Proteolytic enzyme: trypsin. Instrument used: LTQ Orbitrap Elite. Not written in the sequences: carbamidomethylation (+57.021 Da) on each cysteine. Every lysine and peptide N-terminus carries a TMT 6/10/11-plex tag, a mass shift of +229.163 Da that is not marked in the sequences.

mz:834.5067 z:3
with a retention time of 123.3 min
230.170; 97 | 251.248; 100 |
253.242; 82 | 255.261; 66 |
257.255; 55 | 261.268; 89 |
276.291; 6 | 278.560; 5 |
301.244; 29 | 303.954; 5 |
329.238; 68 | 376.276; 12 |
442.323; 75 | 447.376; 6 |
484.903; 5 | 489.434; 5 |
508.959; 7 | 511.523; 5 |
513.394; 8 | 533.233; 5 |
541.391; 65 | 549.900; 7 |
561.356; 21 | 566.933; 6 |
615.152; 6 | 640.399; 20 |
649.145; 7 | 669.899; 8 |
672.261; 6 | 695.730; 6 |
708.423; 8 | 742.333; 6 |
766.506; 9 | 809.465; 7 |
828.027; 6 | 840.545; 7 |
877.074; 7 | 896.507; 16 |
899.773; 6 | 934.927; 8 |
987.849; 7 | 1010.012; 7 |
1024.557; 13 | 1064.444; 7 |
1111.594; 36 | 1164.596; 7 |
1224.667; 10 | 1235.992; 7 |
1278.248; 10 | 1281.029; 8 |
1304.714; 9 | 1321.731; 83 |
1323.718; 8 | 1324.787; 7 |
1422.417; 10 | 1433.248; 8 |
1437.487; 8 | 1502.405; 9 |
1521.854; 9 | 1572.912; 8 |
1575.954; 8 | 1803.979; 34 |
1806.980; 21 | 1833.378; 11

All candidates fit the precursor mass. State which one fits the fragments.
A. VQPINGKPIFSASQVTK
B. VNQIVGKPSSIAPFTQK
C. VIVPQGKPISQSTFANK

VIVPQGKPISQSTFANK, choice C. Counting the matched b and y ions gives 2 for A, 2 for B and 13 for C.

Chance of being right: 0.99
What each peak is:
- 230.170: intact tag
- 301.244: a1
- 329.238: b1
- 376.276: y1
- 442.323: b2
- 513.394: a3
- 541.391: b3
- 561.356: y3
- 640.399: int(PQGK)
- 708.423: y4
- 766.506: b5
- 809.465: y5
- 896.507: y6
- 1024.557: y7
- 1111.594: y8
- 1224.667: y9
- 1304.714: y10-NH3
- 1321.731: y10